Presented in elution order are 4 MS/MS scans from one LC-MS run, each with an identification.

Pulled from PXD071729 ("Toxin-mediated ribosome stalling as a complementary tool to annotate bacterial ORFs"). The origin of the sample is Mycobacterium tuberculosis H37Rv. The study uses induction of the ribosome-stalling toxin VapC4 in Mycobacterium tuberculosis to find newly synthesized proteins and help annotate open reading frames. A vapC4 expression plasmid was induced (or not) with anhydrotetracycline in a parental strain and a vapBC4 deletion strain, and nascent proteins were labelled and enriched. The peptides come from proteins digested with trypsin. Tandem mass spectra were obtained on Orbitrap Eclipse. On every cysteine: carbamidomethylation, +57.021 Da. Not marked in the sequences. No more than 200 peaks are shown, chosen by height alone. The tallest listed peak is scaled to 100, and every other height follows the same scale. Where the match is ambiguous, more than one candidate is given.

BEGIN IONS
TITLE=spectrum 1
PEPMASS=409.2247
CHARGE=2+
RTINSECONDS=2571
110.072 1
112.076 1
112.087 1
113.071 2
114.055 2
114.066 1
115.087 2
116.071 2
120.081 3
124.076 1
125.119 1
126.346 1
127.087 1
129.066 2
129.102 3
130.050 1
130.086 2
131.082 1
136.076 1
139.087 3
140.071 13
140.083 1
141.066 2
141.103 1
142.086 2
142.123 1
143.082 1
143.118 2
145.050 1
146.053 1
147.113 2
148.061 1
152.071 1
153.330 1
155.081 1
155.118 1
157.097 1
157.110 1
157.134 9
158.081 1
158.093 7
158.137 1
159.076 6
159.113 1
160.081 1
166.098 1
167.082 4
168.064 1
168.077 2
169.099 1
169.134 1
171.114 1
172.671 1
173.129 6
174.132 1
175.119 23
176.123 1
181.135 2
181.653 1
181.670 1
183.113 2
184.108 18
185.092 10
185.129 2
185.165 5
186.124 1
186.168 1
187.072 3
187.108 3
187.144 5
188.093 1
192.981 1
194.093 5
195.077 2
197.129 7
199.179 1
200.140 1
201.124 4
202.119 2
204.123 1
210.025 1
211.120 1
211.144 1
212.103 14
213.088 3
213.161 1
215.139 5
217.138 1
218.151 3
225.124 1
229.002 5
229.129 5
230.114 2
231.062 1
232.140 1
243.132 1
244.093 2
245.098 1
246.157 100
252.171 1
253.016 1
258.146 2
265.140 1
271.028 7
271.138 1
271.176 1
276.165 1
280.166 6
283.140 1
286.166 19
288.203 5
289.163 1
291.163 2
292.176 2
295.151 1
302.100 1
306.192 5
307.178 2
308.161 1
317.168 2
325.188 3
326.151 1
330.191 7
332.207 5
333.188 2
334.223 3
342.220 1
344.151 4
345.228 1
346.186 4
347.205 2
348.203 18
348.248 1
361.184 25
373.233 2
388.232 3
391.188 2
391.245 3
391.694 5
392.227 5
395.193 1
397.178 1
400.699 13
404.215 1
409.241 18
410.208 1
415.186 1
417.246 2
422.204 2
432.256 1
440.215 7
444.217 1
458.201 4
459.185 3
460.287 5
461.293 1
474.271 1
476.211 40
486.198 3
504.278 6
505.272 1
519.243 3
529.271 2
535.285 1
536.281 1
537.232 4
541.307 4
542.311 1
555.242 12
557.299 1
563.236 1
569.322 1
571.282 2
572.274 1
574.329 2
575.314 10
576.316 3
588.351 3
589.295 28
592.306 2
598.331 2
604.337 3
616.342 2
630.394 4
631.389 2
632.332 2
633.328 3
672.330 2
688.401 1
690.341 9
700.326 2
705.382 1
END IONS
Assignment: ELASELR (90%)
Taxon: Mycobacterium tuberculosis
Peak identities: immonium R-NH3 (112.087), y1-H2O (157.110), y1-NH3 (158.093), y1 (175.119), y1 isotope (176.123), a2 (215.139), b2-H2O (225.124), b2 (243.132), y2-NH3 (271.176), y2 (288.203), y3 (417.246), y4 (504.278), y5-H2O (557.299), y5 (575.314), y5 isotope (576.316), y6 (688.401)
Probably mixed in: DAGLIATR/2 at m/z 408.73, with b2 (187.072), b3 (244.093), y2 (276.165), y3 (347.205), y4 (460.287), y6 (630.394)

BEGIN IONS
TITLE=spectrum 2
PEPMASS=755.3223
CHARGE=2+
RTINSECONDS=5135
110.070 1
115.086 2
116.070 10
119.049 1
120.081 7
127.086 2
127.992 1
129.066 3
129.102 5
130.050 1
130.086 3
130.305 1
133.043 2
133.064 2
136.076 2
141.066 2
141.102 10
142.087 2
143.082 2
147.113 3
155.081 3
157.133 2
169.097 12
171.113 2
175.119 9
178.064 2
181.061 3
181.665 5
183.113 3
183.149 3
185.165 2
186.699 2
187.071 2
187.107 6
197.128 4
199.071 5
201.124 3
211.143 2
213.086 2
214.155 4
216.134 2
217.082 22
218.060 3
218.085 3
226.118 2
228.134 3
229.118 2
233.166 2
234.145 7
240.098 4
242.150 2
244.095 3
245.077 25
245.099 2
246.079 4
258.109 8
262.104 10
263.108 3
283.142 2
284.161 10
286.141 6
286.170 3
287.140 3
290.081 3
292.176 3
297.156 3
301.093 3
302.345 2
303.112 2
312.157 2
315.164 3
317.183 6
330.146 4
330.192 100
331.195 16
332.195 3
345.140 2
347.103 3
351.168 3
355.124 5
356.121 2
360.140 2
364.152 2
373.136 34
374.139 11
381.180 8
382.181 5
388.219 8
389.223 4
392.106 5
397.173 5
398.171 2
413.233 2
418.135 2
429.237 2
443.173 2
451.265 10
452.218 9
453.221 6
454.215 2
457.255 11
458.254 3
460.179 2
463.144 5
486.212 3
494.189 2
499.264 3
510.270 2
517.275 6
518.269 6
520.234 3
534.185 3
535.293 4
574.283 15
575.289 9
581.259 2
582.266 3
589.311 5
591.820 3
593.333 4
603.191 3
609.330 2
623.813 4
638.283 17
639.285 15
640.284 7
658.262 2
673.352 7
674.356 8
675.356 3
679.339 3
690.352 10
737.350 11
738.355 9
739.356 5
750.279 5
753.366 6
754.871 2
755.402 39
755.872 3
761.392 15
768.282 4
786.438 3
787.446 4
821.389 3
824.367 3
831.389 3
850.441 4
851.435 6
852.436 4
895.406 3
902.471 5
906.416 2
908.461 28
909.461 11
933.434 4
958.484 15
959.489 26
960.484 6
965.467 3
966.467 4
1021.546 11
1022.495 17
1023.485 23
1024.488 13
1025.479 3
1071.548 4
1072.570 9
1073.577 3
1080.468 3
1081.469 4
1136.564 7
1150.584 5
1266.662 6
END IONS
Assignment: CCAAASFIDTEPAP (90%)
Taxon: Mycobacterium tuberculosis
Peak identities: y1 (116.070), immonium F (120.081), a1 (133.043), y2-H2O (169.097), y2 (187.107), y3 (284.161), b3 (392.106), b4 (463.144), b5 (534.185), b7 (768.282)
Probably mixed in: DEQIGDLVGEAM(+15.99)SK/2 at m/z 754.35, with y1 (147.113), y2 (234.145), b2 (245.077), b3 (373.136), y3 (381.180), y4 (452.218), y5 (581.259), y6 (638.283), y7 (737.350), y8 (850.441), y9 (965.467)

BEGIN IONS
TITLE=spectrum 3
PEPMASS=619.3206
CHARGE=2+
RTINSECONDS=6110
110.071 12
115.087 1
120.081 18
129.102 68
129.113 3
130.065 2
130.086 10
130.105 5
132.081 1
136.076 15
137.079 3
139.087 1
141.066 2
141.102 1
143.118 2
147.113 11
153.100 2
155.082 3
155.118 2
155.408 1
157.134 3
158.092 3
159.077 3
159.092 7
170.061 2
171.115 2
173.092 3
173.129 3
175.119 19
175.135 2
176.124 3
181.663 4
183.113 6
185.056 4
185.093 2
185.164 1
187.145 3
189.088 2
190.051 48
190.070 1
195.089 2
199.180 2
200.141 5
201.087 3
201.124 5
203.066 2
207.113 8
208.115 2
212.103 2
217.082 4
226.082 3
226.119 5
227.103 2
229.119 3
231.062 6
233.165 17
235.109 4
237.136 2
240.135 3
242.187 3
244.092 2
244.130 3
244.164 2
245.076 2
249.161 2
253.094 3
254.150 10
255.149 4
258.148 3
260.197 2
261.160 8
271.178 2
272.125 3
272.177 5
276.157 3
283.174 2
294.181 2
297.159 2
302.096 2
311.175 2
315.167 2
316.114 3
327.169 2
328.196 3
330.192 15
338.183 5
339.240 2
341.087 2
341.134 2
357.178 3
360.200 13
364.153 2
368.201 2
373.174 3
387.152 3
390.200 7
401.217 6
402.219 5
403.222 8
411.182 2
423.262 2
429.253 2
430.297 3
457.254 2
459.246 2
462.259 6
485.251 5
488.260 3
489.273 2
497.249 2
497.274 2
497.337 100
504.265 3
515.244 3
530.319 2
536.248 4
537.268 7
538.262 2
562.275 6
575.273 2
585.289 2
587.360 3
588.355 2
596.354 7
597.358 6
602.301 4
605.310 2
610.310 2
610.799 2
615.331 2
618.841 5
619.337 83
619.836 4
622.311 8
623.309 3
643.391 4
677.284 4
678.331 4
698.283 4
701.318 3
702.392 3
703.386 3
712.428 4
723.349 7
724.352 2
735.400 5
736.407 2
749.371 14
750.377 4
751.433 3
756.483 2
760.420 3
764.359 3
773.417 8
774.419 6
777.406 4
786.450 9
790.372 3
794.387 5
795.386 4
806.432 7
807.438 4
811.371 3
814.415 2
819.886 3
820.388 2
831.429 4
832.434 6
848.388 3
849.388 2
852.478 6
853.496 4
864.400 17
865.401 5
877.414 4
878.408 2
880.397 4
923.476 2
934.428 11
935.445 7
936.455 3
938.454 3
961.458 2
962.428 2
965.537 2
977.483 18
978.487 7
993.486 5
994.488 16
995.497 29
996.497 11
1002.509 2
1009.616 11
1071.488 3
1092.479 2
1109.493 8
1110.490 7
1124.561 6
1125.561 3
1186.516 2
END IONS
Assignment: IFIDFNQNAR (99%)
Taxon: Mycobacterium tuberculosis
Peak identities: immonium F (120.081), immonium R (129.113), y1-NH3 (158.092), y1 (175.119), y1 isotope (176.124), a2 (233.165), b2 (261.160), y3 (360.200), y4 (488.260), b4 (489.273), y5 (602.301), precursor-H2O++ (610.310), y6 (749.371), y6 isotope (750.377), y7 (864.400), y7 isotope (865.401), y8 (977.483), y8 isotope (978.487), y9 (1124.561), y9 isotope (1125.561)
Probably mixed in: KDAEAWFNEK/2 at m/z 619.30, with y1 (147.113), b2 (244.130), y2 (276.157), b3 (315.167), y3 (390.200), b5 (515.244), y4 (537.268), y5 (723.349), y6 (794.387), y9 (1109.493)

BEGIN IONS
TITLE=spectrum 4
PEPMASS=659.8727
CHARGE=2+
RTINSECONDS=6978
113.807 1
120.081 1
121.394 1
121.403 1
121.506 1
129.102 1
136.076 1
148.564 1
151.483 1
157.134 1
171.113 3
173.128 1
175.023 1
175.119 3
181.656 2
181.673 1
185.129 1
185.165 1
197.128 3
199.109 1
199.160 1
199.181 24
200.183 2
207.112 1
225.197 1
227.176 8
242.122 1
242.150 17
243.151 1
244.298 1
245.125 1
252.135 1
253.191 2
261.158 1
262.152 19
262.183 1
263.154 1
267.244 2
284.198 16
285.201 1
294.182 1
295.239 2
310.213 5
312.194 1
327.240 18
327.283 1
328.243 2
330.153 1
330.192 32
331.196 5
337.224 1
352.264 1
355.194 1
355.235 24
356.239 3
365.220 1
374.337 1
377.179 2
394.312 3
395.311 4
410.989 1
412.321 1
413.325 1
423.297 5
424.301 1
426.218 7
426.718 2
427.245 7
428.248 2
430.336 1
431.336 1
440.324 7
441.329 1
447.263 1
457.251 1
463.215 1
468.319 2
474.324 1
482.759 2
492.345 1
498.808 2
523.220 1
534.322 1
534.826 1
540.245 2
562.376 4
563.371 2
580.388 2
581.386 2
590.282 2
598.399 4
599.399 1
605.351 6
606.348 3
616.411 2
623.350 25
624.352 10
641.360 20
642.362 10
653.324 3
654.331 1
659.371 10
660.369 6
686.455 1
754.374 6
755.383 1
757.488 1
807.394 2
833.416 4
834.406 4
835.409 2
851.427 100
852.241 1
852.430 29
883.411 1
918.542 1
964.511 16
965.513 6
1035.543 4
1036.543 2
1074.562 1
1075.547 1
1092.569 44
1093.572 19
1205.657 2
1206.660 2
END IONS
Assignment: LLGALPTLYDSR (99%)
Taxon: Mycobacterium tuberculosis
Peak identities: immonium Y (136.076), internal AL-CO (157.134), internal LG (171.113), y1 (175.119), internal AL (185.129), internal PT (199.109), a2 (199.181), a2 isotope (200.183), b2 (227.176), internal LGA (242.150), internal LGA isotope (243.151), y2-NH3 (245.125), y2 (262.152), y2 isotope (263.154), b3 (284.198), b3 isotope (285.201), internal LPT-H2O (294.182), internal LPT (312.194), a4 (327.240), a4 isotope (328.243), b4-H2O (337.224), b4 (355.235), b4 isotope (356.239), y3 (377.179), y7++ (426.218), y7++ isotope (426.718), a5 (440.324), a5 isotope (441.329), b5 (468.319), y8++ (482.759), y4-NH3 (523.220), y4 (540.245), internal PTLYD (590.282), y5 (653.324), y5 isotope (654.331), y6 (754.374), y6 isotope (755.383), y7-H2O (833.416), y7-NH3 (834.406), y7-NH3 isotope (835.409), y7 (851.427), y7 isotope (852.430), y8 (964.511), y8 isotope (965.513), y9 (1035.543), y9 isotope (1036.543), y10-H2O (1074.562), y10-NH3 (1075.547), y10 (1092.569), y10 isotope (1093.572), y11 (1205.657), y11 isotope (1206.660)